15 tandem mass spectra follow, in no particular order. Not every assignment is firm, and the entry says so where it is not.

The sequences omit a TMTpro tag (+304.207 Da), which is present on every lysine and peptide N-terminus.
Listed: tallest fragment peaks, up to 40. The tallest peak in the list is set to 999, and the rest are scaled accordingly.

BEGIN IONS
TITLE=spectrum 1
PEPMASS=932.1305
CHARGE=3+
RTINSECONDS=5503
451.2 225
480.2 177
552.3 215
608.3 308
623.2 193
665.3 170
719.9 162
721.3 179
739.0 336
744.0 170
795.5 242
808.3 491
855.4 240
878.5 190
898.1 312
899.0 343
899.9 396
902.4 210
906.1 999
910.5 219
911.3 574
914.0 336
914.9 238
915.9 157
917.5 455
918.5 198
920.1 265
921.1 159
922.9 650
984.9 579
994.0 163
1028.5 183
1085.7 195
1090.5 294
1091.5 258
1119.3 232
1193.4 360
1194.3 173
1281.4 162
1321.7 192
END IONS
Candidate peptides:
1. GDPAGTGPEASLEAGADSVSLQAFSR, 0.60
Neutral mass: 2793.370 Da
Peak assignments:
m/z 480.2: y4
m/z 608.3: y5
m/z 721.3: y6
m/z 744.0: b13^2
m/z 808.3: y7 or b15^2
m/z 855.4: y17^2
m/z 910.5: y18-H2O^2
m/z 984.9: b19-H2O^2
m/z 994.0: b19^2
m/z 1028.5: b20-H2O^2
m/z 1193.4: b23^2

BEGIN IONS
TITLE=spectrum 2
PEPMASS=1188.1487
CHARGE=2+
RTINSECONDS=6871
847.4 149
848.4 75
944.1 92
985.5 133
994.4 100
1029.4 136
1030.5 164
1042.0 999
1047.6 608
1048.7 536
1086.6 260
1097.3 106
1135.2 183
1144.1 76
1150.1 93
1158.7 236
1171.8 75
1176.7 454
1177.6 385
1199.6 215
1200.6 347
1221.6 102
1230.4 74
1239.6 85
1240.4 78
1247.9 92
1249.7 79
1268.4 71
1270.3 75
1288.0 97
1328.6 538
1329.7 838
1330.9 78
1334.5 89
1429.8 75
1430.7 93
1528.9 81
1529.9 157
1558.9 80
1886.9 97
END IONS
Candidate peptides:
1. QITSISIEPGVEVEVTIADA, 0.90
Calculated monoisotopic mass: 2374.2804 Da
Precursor error: +1.0 ppm
Share of listed intensity explained: 38%
Bonds covered: 5 of 19
Protein match: Small ribosomal subunit protein uS10 (Rps20, P60867)
Neutral mass: 2374.283 Da
Residues whose order the peaks leave open: Q1-I5, S6-I7, P9-V11, V13-A20
Peak assignments:
m/z 847.4: b5
m/z 848.4: b5 M+1
m/z 1029.4: b7-H2O
m/z 1030.5: b7-NH3
m/z 1047.6: b7
m/z 1158.7: b8-H2O
m/z 1176.7: b8
m/z 1177.6: b8 M+1
m/z 1199.6: y12
m/z 1328.6: y13
m/z 1429.8: b11
m/z 1558.9: b12

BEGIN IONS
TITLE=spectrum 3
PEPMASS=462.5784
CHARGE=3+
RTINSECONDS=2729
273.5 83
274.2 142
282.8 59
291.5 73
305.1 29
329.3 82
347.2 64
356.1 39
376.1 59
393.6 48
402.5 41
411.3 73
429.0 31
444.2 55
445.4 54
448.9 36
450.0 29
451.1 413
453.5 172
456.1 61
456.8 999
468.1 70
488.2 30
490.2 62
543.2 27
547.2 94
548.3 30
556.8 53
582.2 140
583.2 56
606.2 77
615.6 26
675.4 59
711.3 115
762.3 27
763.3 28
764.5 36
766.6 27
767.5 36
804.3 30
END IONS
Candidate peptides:
1. ANGQENGHVR, 0.99
Calculated monoisotopic mass: 1384.7132 Da
Precursor error: +0.1 ppm
Share of listed intensity explained: 68%
Bonds covered: 8 of 9
Protein match: MARCKS-related protein (Marcksl1, P28667)
Neutral mass: 1384.713 Da
Residues whose order the peaks leave open: G7-H8
Peak assignments:
m/z 274.2: y2
m/z 356.1: y6^2
m/z 376.1: b1
m/z 448.9: y8^2
m/z 451.1: b6-H2O^2 or y4-NH3
m/z 456.8: p-H2O^3
m/z 468.1: y4
m/z 490.2: b2
m/z 547.2: b3
m/z 548.3: b3 M+1
m/z 556.8: b8^2
m/z 582.2: y5
m/z 583.2: y5 M+1
m/z 606.2: b9^2
m/z 675.4: b4
m/z 711.3: y6
m/z 804.3: b5

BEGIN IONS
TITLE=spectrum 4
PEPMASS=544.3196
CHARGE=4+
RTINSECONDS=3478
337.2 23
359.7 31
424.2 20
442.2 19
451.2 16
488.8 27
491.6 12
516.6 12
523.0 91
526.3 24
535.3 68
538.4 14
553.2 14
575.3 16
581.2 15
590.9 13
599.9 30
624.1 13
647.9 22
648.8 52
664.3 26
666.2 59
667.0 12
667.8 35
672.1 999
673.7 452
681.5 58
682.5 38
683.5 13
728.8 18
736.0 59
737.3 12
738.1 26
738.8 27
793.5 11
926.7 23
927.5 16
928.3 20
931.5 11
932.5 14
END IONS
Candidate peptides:
1. RQEEEESVKK, 0.90
Calculated monoisotopic mass: 2173.2524 Da
Precursor error: -1.4 ppm
Share of listed intensity explained: 7%
Bonds covered: 4 of 9
Protein match: YTH domain-containing family protein 2 (Ythdf2, Q91YT7)
Neutral mass: 2173.249 Da
Residues whose order the peaks leave open: R1-E3, S7-K10
Peak assignments:
m/z 359.7: b3^2
m/z 424.2: b4^2
m/z 488.8: b5^2
m/z 535.3: y4^2
m/z 599.9: y5^2

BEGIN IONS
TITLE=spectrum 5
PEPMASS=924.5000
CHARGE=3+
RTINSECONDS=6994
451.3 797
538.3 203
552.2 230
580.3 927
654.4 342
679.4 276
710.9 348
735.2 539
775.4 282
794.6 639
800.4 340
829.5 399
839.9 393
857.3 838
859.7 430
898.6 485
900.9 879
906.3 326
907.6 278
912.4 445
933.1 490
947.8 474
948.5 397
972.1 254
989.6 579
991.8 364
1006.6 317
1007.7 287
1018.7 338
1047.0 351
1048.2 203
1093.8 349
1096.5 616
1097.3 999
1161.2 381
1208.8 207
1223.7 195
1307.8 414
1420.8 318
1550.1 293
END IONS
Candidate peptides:
1. VINDIFSDVLEEGELDVEK, 0.99
Calculated monoisotopic mass: 2770.4774 Da
Precursor error: +0.3 ppm
Share of listed intensity explained: 45%
Bonds covered: 11 of 18
Protein match: Anillin (Anln, Q8K298)
Neutral mass: 2770.478 Da
Residues whose order the peaks leave open: V1-I5, S7-D8, E12-E14
Peak assignments:
m/z 451.3: y1
m/z 654.4: b9^2
m/z 679.4: y3
m/z 710.9: b10^2
m/z 775.4: b11^2
m/z 794.6: y4
m/z 839.9: y12^2 or b12^2
m/z 859.7: b5
m/z 933.1: b14^2
m/z 989.6: b15^2
m/z 1006.6: b6
m/z 1047.0: b16^2
m/z 1093.8: y7 or b7
m/z 1096.5: b17^2
m/z 1161.2: b18^2
m/z 1208.8: b8
m/z 1307.8: b9
m/z 1420.8: b10
m/z 1550.1: b11

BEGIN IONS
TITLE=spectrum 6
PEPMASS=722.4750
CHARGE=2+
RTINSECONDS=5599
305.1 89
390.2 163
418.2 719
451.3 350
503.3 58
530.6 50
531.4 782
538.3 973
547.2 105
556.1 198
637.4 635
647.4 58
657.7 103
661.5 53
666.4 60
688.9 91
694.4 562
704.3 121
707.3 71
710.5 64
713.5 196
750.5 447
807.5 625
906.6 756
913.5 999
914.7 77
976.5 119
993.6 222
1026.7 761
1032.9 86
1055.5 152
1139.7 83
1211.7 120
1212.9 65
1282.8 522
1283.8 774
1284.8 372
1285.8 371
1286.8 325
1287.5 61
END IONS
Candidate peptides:
1. LIYLVSK, 0.99
Calculated monoisotopic mass: 1442.9358 Da
Precursor error: -0.2 ppm
Share of listed intensity explained: 68%
Bonds covered: 6 of 6
Neutral mass: 1442.935 Da
Residues whose order the peaks leave open: none
Peak assignments:
m/z 390.2: a1
m/z 418.2: b1
m/z 451.3: y1
m/z 503.3: a2
m/z 531.4: b2
m/z 538.3: y2
m/z 637.4: y3
m/z 666.4: a3
m/z 694.4: b3
m/z 713.5: p-H2O^2
m/z 750.5: y4
m/z 807.5: b4
m/z 906.6: b5
m/z 913.5: y5
m/z 914.7: y5 M+1
m/z 976.5: b6-NH3
m/z 993.6: b6
m/z 1026.7: y6

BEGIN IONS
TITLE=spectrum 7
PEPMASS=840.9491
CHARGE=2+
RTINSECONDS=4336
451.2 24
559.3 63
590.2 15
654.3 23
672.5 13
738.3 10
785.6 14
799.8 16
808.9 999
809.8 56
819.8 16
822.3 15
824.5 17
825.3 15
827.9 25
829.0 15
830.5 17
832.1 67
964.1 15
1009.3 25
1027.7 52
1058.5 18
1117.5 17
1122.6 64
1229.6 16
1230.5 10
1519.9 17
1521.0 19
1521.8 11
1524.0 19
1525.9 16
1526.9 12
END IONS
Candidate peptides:
1. M[Oxidation]SDQNIIPSVTR, 0.90
Calculated monoisotopic mass: 1679.8837 Da
Precursor error: -0.0 ppm
Share of listed intensity explained: 17%
Bonds covered: 3 of 11
Protein match: GRB10-interacting GYF protein 2 (Gigyf2, Q6Y7W8)
Neutral mass: 1679.884 Da
Residues whose order the peaks leave open: M1-D3, Q4-I6, P8-R12
Peak assignments:
m/z 559.3: y5
m/z 654.3: b3
m/z 832.1: p-H2O^2
m/z 1009.3: b6
m/z 1027.7: y9
m/z 1122.6: b7

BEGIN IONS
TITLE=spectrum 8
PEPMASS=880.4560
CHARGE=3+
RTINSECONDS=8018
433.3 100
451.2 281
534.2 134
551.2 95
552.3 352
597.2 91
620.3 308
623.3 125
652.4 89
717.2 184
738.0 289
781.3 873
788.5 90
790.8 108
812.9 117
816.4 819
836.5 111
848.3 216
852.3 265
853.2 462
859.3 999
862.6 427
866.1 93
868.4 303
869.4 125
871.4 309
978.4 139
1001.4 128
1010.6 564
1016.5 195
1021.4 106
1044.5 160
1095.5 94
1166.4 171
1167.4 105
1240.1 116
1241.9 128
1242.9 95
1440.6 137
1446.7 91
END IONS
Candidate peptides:
1. LSDPEGGVEEEPFHTIM[Oxidation]K, 0.90
Calculated monoisotopic mass: 2638.3446 Da
Precursor error: +0.6 ppm
Share of listed intensity explained: 20%
Bonds covered: 6 of 17
Protein match: Condensin complex subunit 1 (Ncapd2, Q8K2Z4)
Neutral mass: 2638.346 Da
Residues whose order the peaks leave open: L1-D3, E5-V8, P12-I16
Peak assignments:
m/z 433.3: y1-H2O
m/z 451.2: y1
m/z 597.2: y7^2
m/z 620.3: b3
m/z 717.2: b4
m/z 790.8: y10^2
m/z 1010.6: y15^2
m/z 1021.4: b16^2
m/z 1095.5: b17^2
m/z 1446.7: b11

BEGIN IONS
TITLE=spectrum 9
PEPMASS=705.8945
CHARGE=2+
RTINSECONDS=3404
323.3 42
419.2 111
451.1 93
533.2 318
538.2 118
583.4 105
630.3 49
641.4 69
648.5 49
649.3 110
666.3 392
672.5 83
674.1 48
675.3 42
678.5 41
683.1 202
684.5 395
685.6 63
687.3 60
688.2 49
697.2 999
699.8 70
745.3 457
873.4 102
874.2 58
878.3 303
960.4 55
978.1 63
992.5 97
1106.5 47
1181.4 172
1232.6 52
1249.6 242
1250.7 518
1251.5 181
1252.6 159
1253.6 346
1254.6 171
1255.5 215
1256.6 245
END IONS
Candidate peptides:
1. NNPDQSK, 0.99
Calculated monoisotopic mass: 1409.7760 Da
Precursor error: -1.1 ppm
Share of listed intensity explained: 46%
Bonds covered: 6 of 6
Protein match: U3 small nucleolar ribonucleoprotein protein MPP10 (Mphosph10, Q810V0)
Neutral mass: 1409.774 Da
Residues whose order the peaks leave open: none
Peak assignments:
m/z 419.2: b1
m/z 451.1: y1
m/z 533.2: b2
m/z 538.2: y2
m/z 630.3: b3
m/z 649.3: y3-NH3
m/z 666.3: y3
m/z 697.2: p-H2O^2
m/z 745.3: b4
m/z 873.4: b5
m/z 878.3: y5
m/z 960.4: b6
m/z 992.5: y6

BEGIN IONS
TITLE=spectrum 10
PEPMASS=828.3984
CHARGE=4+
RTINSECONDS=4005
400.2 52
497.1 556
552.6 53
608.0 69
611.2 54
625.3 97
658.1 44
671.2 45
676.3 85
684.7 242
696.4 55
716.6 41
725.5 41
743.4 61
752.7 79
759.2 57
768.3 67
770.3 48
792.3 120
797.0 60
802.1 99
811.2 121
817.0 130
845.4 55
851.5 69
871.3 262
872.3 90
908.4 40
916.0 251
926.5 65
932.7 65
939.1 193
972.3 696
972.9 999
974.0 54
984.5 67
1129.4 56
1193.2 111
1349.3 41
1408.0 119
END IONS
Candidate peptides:
1. AVQPHQQQM[Oxidation]FGEELPESQDGEQPGPAR, 0.90
Calculated monoisotopic mass: 3309.5645 Da
Precursor error: -0.0 ppm
Share of listed intensity explained: 54%
Bonds covered: 9 of 26
Protein match: RNA polymerase II subunit A C-terminal domain phosphatase (Ctdp1, Q7TSG2)
Neutral mass: 3309.564 Da
Residues whose order the peaks leave open: A1-P4, H5-E12, P15-Q18, G20-E21, G24-R27
Peak assignments:
m/z 400.2: y4
m/z 497.1: y5
m/z 625.3: y6
m/z 684.7: y13^2 or b9^2
m/z 811.2: y8
m/z 851.5: b12^2
m/z 871.3: y23^3
m/z 908.4: y9-H2O
m/z 916.0: b13^2
m/z 926.5: y9
m/z 972.9: b14^2
m/z 1193.2: b18^2
m/z 1408.0: b22^2

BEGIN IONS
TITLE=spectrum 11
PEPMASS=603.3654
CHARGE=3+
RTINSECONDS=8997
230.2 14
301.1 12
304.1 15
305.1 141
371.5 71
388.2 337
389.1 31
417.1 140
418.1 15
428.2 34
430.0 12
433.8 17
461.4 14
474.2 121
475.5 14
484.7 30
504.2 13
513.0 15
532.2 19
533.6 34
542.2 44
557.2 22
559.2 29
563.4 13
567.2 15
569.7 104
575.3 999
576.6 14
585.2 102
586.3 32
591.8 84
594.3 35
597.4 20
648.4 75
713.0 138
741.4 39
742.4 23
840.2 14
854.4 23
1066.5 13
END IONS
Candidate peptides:
1. VESFSVIPPPK, 0.90
Calculated monoisotopic mass: 1807.0741 Da
Precursor error: +0.2 ppm
Share of listed intensity explained: 1%
Bonds covered: 1 of 10
Neutral mass: 1807.074 Da
Residues whose order the peaks leave open: V1-S5, V6-K11
Peak assignments:
m/z 854.4: b5

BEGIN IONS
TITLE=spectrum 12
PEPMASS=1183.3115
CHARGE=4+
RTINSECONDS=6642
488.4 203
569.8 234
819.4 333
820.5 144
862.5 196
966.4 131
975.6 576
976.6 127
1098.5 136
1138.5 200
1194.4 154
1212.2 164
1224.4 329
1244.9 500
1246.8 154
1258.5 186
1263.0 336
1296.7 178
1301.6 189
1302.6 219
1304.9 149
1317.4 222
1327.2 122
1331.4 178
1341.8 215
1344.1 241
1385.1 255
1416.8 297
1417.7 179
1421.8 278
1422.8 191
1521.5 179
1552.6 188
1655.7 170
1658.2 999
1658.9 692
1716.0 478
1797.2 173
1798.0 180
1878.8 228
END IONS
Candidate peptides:
1. VTANTAIYYDPNPQSTVVAEDQEWVNVYYEM[Oxidation]PDFDVAR, 0.90
Calculated monoisotopic mass: 4729.2131 Da
Precursor error: +0.8 ppm
Share of listed intensity explained: 52%
Bonds covered: 12 of 37
Protein match: DNA-directed RNA polymerase II subunit RPB1 (Polr2a, P08775)
Neutral mass: 4729.217 Da
Residues whose order the peaks leave open: V1-A6, P11-N12, P13-V18, A19-Q22, E23-V27, Y29-E30, P32-R38
Peak assignments:
m/z 569.8: b8^2
m/z 819.4: y7
m/z 820.5: y7 M+1
m/z 862.5: b6
m/z 966.4: y8
m/z 975.6: b7
m/z 976.6: b7 M+1
m/z 1138.5: b8
m/z 1246.8: y20^2
m/z 1258.5: y10
m/z 1301.6: b9
m/z 1341.8: b22^2
m/z 1416.8: b10
m/z 1417.7: b10 M+1
m/z 1421.8: y11
m/z 1422.8: y11 M+1
m/z 1552.6: y26^2
m/z 1655.7: b27^2
m/z 1658.2: y28^2
m/z 1797.2: y30^2
m/z 1878.8: y31^2

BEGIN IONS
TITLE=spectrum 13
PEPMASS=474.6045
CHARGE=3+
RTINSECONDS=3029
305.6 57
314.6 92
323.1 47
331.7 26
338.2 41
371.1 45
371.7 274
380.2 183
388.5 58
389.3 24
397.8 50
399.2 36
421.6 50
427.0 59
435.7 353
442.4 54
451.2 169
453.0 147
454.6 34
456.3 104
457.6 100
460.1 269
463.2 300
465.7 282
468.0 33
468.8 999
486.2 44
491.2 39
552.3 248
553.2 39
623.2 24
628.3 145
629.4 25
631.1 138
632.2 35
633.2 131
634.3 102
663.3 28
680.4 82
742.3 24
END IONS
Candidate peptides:
1. GEHNQTK, 0.98
Calculated monoisotopic mass: 1420.7920 Da
Precursor error: -0.2 ppm
Share of listed intensity explained: 58%
Bonds covered: 5 of 6
Protein match: LIM domain and actin-binding protein 1 (Lima1, Q9ERG0)
Neutral mass: 1420.792 Da
Residues whose order the peaks leave open: G1-E2
Peak assignments:
m/z 314.6: b3^2
m/z 371.7: b4^2
m/z 397.8: y4^2
m/z 435.7: b5^2
m/z 451.2: y1
m/z 463.2: a2
m/z 468.8: p-H2O^3
m/z 486.2: b6^2
m/z 491.2: b2
m/z 552.3: y2
m/z 553.2: y2 M+1
m/z 628.3: b3
m/z 629.4: b3 M+1
m/z 663.3: y3-NH3
m/z 680.4: y3
m/z 742.3: b4

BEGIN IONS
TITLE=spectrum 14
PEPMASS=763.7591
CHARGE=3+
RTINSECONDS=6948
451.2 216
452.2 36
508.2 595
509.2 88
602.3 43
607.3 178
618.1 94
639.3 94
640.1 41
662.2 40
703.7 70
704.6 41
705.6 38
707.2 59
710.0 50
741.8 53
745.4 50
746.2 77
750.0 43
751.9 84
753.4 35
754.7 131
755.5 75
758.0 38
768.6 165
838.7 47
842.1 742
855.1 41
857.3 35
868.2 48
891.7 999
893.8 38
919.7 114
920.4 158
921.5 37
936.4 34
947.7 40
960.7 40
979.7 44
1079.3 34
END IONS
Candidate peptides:
1. VQFLEQEVEEFVGK, 0.90
Calculated monoisotopic mass: 2288.2549 Da
Precursor error: +0.2 ppm
Share of listed intensity explained: 67%
Bonds covered: 5 of 13
Protein match: BAG family molecular chaperone regulator 4 (Bag4, Q8CI61)
Neutral mass: 2288.255 Da
Residues whose order the peaks leave open: V1-V8
Peak assignments:
m/z 451.2: y1
m/z 452.2: y1 M+1
m/z 508.2: y2
m/z 509.2: y2 M+1
m/z 607.3: y3
m/z 639.3: b8^2
m/z 768.6: b10^2
m/z 842.1: b11^2
m/z 891.7: b12^2
m/z 920.4: b13^2

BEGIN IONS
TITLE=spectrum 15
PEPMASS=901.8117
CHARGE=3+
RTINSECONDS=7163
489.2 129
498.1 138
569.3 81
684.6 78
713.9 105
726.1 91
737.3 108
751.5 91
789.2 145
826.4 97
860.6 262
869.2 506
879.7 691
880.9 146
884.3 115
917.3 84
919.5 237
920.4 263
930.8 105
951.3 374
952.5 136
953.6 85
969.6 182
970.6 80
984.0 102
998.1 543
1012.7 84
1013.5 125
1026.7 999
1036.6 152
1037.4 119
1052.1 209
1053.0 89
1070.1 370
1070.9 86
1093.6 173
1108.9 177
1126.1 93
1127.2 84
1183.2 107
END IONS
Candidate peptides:
1. DIAFLEAQIYEYVEILGEQR, 0.60
Neutral mass: 2702.413 Da
Peak assignments:
m/z 489.2: y4
m/z 726.1: b10-H2O^2
m/z 751.5: b4
m/z 826.4: y7-H2O
m/z 920.4: y15^2
m/z 930.8: b13^2
m/z 1036.6: a7

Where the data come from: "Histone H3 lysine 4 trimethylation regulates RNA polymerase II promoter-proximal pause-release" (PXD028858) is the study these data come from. The sample was prepared from Mus musculus. Sample details: strain: E14 embryonic stem cells, DPY30-mAID; material: cells; extract: immunoprecipitate; mixed conditions: vehicle (DMSO) 0 h and auxin 8 h; anti-RNA polymerase II and IgG control pull-downs. The proteins underwent trypsin digestion. Instrument and fragmentation method: Orbitrap Fusion Lumos, CID. Fragments were measured at unit resolution, so match them within 0.5 m/z.